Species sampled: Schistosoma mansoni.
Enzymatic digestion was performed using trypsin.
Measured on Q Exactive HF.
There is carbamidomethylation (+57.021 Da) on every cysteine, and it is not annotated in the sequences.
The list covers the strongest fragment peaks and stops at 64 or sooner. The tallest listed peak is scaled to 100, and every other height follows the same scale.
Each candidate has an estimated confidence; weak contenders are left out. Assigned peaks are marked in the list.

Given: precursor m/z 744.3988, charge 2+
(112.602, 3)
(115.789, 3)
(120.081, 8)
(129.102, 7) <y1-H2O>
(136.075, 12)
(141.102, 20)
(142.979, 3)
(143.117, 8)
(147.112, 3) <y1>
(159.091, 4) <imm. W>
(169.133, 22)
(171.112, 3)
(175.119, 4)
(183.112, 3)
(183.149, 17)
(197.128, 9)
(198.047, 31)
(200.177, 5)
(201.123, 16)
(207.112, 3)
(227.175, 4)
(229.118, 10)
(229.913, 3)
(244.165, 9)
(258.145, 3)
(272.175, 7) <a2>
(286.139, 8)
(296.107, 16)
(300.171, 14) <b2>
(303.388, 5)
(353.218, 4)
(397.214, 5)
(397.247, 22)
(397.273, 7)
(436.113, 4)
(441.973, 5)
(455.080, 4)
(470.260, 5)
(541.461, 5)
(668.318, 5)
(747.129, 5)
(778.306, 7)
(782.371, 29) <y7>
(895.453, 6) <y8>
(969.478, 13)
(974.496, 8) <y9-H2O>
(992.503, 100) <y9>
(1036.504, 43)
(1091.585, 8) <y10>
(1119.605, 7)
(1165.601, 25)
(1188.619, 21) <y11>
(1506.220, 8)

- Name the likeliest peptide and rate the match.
  LWPVPISLTCSSK 0.99

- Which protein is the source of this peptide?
  Aminopeptidase (A0A3Q0KJ48), residues 488 to 500.

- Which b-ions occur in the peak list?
  b2.

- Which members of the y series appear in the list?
  y1, y7, y8, y9, y10 and y11.